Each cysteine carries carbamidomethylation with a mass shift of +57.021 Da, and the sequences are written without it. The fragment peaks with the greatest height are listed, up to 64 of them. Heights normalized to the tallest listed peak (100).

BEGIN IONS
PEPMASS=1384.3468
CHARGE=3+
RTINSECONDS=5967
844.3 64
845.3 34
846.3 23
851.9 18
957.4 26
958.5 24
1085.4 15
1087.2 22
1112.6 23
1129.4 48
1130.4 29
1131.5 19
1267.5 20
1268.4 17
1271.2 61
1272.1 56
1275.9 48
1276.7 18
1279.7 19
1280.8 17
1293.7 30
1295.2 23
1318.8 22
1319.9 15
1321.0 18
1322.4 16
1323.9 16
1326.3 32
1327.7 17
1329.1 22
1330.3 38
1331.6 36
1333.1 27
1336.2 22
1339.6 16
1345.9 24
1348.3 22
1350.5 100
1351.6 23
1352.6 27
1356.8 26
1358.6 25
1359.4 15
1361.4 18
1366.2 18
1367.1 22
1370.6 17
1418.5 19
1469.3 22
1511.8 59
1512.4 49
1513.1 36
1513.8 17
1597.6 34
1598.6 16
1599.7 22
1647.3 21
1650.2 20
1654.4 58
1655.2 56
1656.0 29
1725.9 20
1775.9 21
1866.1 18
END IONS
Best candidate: NNIEMVEEGISTCENLQDFLLSSNSLQQLPETIGSLK 0.60
Precursor neutral mass: 4150.019 Da
Explained peaks: y_8 = 844.3, y_8 isotope = 845.3, y_9 = 957.4, y_10 = 1085.4, b_19^2 = 1112.6, b_10 = 1129.4, b_10 isotope = 1130.4, y_27^2 = 1511.8, b_28^2 = 1597.6, b_29^2 = 1654.4, y_31^2 = 1725.9

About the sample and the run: Enzyme: trypsin. The fragmentation method was CID. Low-resolution MS/MS; allow 0.5 m/z on fragment masses.